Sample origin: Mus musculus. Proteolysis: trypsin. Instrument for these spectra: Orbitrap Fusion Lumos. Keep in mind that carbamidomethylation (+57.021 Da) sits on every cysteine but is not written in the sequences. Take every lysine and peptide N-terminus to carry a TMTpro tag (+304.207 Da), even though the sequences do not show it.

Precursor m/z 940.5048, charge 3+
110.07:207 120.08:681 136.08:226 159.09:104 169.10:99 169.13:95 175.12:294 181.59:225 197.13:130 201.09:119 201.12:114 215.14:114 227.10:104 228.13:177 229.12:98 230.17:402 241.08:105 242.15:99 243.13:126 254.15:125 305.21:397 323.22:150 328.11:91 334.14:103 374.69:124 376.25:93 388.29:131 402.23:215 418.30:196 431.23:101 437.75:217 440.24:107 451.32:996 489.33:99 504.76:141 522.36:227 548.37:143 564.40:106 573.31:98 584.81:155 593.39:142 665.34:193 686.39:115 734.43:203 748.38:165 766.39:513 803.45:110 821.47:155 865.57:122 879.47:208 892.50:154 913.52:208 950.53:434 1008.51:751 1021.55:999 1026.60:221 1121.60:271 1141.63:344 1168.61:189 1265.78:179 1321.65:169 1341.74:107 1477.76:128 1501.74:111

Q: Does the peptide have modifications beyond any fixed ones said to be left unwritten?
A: No, none.

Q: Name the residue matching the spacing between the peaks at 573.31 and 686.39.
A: gap=113.08; residue=leucine or isoleucine (L/I); residue mass=113.08

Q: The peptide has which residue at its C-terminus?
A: R = arginine.

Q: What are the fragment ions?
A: y1 +R at 175.12; y5 at 573.31; y6 +L at 686.39; y8 +NL at 913.52; y9 +L at 1026.60; y10 +D at 1141.63; y12 +SL at 1341.74; b4 at 665.34; b5 +T at 766.39; b6 +L at 879.47; b7 +E at 1008.51; b8 +L at 1121.60; b5-18 at 748.38; whole tag at 305.21

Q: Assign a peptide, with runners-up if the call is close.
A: TSGDTLELVEESLDLNLLNNAVR - 99%

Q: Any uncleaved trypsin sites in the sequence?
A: There are none.

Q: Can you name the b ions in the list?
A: b4, b5, b6, b7 and b8.

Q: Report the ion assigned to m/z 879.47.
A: mz=879.47; ion=b6; description=the first 6 residues (TSGDTL), charge 1+